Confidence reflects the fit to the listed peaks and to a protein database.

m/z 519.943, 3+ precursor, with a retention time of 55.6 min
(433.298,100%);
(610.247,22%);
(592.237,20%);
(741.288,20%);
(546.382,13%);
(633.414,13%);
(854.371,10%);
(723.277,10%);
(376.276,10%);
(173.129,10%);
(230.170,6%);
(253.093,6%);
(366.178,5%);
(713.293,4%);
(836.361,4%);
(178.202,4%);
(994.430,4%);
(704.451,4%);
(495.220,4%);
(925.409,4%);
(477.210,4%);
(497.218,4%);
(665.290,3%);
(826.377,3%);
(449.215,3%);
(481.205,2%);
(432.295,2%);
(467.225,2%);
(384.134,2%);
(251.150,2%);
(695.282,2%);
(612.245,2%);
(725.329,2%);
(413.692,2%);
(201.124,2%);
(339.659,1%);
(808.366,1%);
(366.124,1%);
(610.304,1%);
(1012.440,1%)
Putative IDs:
#1 EDLHDMLASLGK(+229.16) - 99%
Formula: C64[13C]4H113N16[15N]O22S
Theoretical neutral mass: 1556.8071 Da
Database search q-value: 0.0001
Explained peaks: 376.276 = y1 | 433.298 = y2 | 546.382 = y3 | 633.414 = y4 | 704.451 = y5 | 495.220 = b4 | 610.247 = b5 | 741.288 = b6 | 854.371 = b7 | 925.409 = b8 | 1012.440 = b9 | 477.210 = b4-H2O | 592.237 = b5-H2O | 723.277 = b6-H2O | 836.361 = b7-H2O | 994.430 = b9-H2O | 467.225 = a4 | 713.293 = a6 | 826.377 = a7 | 173.129 = internal-SL-CO | 201.124 = internal-SL | 251.150 = internal-LH | 253.093 = internal-HD | 366.178 = internal-DLH | 384.134 = internal-HDM | 481.205 = internal-DLHD | 497.218 = internal-LHDM | 230.170 = whole tag

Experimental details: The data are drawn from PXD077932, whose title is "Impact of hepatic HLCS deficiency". The sample was obtained from Mus musculus. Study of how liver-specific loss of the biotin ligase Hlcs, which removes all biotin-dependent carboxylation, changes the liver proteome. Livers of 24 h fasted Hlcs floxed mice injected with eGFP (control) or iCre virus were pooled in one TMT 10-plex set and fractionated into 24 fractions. Recorded for this sample: run type: fraction series; material: liver; genotype: Hlcs floxed; time: 24 h fasted; tmt mix: eGFP-injected control and iCre-injected Hlcs liver knockout; fraction: 1. The enzyme used for digestion was trypsin. The measurements used Orbitrap Fusion Lumos as the mass spectrometer and HCD for fragmentation.